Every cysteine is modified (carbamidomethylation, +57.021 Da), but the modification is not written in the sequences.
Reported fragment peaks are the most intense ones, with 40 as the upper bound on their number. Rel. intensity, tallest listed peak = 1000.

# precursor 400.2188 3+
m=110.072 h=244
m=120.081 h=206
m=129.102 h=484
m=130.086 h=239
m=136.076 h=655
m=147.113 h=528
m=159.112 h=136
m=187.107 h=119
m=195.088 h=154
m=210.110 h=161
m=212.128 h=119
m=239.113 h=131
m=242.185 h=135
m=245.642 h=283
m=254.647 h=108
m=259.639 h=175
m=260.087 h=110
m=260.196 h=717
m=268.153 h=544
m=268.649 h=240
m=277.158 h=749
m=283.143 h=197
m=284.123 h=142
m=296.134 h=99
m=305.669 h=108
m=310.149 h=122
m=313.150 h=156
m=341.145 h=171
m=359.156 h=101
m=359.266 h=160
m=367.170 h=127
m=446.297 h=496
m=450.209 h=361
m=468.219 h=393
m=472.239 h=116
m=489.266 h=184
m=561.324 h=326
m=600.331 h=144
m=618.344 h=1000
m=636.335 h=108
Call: ATHGTLGN[+0.9840]SVLK 99%
Formula: C51H87N15O18; Calculated mass: 1197.6354 Da; Precursor error: -0.7 ppm; Bonds covered: 9 of 11
Annotated peaks:
m=110.072 h=244 imm. H
m=120.081 h=206 ?
m=129.102 h=484 y_1-H2O
m=130.086 h=239 y_1-NH3
m=136.076 h=655 ?
m=147.113 h=528 y_1
m=159.112 h=136 SV-CO internal
m=187.107 h=119 SV internal
m=195.088 h=154 HG internal
m=210.110 h=161 ?
m=212.128 h=119 ?
m=239.113 h=131 TH internal
m=242.185 h=135 y_2-H2O
m=245.642 h=283 ?
m=254.647 h=108 ?
m=259.639 h=175 ?
m=260.087 h=110 GN[+0.9840]S internal
m=260.196 h=717 y_2
m=268.153 h=544 ?
m=268.649 h=240 ?
m=277.158 h=749 ?
m=283.143 h=197 ?
m=284.123 h=142 ?
m=296.134 h=99 THG internal
m=305.669 h=108 ?
m=310.149 h=122 b_3
m=313.150 h=156 ?
m=341.145 h=171 ?
m=359.156 h=101 GN[+0.9840]SV internal
m=359.266 h=160 y_3
m=367.170 h=127 b_4
m=446.297 h=496 y_4
m=450.209 h=361 b_5-H2O
m=468.219 h=393 b_5
m=472.239 h=116 ?
m=489.266 h=184 ?
m=561.324 h=326 y_5
m=600.331 h=144 y_6-H2O
m=618.344 h=1000 y_6
m=636.335 h=108 ?

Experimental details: Organism: Homo sapiens. The digesting enzyme was trypsin. Note that fragmentation was by HCD.